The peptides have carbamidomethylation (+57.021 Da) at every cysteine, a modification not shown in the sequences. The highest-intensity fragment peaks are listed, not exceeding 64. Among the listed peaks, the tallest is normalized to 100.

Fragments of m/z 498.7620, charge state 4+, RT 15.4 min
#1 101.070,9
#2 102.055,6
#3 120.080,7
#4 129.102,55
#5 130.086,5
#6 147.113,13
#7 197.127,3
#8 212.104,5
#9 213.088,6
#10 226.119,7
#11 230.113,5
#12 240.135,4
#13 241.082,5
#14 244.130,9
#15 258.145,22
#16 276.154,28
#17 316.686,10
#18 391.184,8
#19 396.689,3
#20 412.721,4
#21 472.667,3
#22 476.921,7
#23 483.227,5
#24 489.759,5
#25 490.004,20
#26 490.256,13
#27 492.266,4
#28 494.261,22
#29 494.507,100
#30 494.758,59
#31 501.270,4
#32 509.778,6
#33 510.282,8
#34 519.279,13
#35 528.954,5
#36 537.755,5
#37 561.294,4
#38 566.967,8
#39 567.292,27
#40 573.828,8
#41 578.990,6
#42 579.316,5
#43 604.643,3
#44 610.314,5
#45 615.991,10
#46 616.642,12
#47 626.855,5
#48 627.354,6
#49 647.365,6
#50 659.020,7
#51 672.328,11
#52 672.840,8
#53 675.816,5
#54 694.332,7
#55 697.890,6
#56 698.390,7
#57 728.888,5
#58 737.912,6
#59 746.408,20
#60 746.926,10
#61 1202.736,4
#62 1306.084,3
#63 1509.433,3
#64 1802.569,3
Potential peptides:
#1 QEDKPTFKKEEIKDEK (confidence 99%)
Modifications: none | Molecular formula: C87H142N22O31 | Calculated mass: 1991.0211 Da | Precursor error: -1.1 ppm | Cleavages seen: 11 of 15 | From protein: Caldesmon (CALD1, Q05682) | Residues: 452-467 | Taxon: Homo sapiens | Neutral mass: 1991.019 Da
Ion assignments: a1 101.070; Imm-E 102.055; Imm-F 120.080; y1-H2O 129.102; y1-NH3 130.086; y1 147.113; a2 230.113; b2-NH3 241.082; int(DK) 244.130; y2-H2O 258.145; y2 276.154; y5^2+ 316.686; y3 391.184; b4-H2O 483.227; precursor-H2O^4+ 494.261; precursor-NH3^4+ 494.507; precursor-NH3^4+ isotope 494.758; y4-H2O 501.270; y8^2+ 509.778; y4 519.279; y9^2+ 573.828; y14^3+ 578.990; b15^3+ 615.991; y10^2+ 647.365; b11-NH3^2+ 672.328; y11^2+ 697.890; y11^2+ isotope 698.390; y12^2+ 746.408

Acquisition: The sample derives from Homo sapiens. Fragmentation technique: HCD.